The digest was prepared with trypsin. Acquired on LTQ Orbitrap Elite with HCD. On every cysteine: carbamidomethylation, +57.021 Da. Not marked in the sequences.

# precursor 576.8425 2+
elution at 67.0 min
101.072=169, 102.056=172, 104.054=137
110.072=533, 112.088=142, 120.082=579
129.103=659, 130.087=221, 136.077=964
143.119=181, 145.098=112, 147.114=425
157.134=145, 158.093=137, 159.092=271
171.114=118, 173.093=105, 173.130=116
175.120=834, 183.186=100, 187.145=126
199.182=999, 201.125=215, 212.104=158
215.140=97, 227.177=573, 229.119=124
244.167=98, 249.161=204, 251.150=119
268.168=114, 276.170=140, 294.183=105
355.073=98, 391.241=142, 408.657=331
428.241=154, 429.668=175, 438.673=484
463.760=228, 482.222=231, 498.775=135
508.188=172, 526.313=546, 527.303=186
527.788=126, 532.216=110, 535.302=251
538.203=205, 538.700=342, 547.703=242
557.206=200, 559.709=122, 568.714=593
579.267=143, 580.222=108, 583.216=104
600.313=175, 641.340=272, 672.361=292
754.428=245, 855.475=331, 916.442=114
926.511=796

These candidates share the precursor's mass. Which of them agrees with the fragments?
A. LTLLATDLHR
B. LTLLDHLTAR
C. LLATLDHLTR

Which one? C, LLATLDHLTR. Matched ions (b and y): 3 for A, 2 for B and 10 for C.

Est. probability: 0.99
Annotated peaks: 175.120 y(1), 276.170 y(2), 526.313 y(4), 641.340 y(5), 754.428 y(6), 855.475 y(7), 428.241 y(7) 2+, 926.511 y(8), 463.760 y(8) 2+, 227.177 b(2), 158.093 y(1)-NH3, 199.182 a(2), 110.072 Imm-H, 112.088 Imm-R-NH3